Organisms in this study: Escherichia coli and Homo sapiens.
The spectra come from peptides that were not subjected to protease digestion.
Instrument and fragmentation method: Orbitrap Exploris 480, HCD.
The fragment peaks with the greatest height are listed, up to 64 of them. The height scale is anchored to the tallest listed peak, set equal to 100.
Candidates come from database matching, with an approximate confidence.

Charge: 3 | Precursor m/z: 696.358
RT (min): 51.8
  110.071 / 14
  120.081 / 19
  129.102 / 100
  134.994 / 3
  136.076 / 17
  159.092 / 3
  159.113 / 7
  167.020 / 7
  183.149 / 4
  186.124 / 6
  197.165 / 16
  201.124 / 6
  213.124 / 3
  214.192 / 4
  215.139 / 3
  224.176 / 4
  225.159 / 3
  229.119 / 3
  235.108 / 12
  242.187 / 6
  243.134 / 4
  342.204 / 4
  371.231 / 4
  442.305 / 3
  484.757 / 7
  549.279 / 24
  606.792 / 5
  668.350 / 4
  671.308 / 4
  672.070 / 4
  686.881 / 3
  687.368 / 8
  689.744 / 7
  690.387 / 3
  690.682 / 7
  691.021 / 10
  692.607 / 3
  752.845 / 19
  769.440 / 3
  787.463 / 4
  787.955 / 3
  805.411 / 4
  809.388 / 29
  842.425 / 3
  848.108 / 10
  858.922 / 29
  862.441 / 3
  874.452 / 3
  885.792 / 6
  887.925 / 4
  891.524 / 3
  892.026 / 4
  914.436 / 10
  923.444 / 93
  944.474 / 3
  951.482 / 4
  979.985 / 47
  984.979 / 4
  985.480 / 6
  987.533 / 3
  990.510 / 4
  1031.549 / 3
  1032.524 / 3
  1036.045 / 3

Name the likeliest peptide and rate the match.
KIEVLYEDEGFRSRQFA
Assignment confidence: 99%

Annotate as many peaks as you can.
484.76 -> y8^2+, 549.28 -> y9^2+, 606.79 -> y10^2+, 671.31 -> y11^2+, 752.85 -> y12^2+, 809.39 -> y13^2+, 858.92 -> y14^2+, 923.44 -> y15^2+, 979.99 -> y16^2+, 242.19 -> b2, 371.23 -> b3, 990.51 -> b8, 951.48 -> y8-17, 914.44 -> y15-18^2+, 224.18 -> b2-18, 225.16 -> b2-17, 214.19 -> a2, 690.68 -> precursor-17^3+, 201.12 -> int. EV-28, 215.14 -> int. IE-28, 229.12 -> int. EV, 243.13 -> int. IE, 342.20 -> int. IEV, 120.08 -> imm. F, 136.08 -> imm. Y, 691.02 -> precursor-17^3+ M+1

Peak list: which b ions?
b2, b3 and b8.